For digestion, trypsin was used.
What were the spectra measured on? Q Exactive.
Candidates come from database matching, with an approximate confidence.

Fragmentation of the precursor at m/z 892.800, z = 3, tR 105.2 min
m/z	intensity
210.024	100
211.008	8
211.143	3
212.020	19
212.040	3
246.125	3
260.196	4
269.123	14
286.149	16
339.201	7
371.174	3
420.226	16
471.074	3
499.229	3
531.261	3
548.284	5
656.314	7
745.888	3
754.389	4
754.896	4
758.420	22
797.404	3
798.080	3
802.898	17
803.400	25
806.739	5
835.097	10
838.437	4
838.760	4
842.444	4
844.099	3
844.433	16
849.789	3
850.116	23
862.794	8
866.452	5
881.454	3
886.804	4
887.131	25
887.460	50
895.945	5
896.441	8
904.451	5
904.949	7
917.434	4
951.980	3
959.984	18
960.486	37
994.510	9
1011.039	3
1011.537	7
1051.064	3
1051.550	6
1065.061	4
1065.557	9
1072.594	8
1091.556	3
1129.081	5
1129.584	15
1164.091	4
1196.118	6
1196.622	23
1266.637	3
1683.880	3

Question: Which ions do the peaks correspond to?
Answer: y2+ (260.196); b2-NH3+ (269.123); b2+ (286.149); internal-PLQ (339.201); internal-PLC(+57.02) (371.174); y3+ (420.226); internal-C(+57.02)PLQ (499.229); y4-NH3+ (531.261); y4+ (548.284); b5+ (656.314); y6+ (758.420); b13++ (802.898); b13++ isotope (803.400); b7+ (866.452); b14++ (895.945); b14++ isotope (896.441); b15++ (959.984); b15++ isotope (960.486); b8+ (994.510); y16++ (1011.039); y16++ isotope (1011.537); b17++ (1065.061); b17++ isotope (1065.557); y8+ (1072.594); b9+ (1091.556); b18++ (1129.081); y19++ (1196.118)

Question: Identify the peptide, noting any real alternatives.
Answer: ERPLC(+57.02)PLQPQNRDWKPLQC(+57.02)LK
Reliability: confident, 99%
Runners-up: none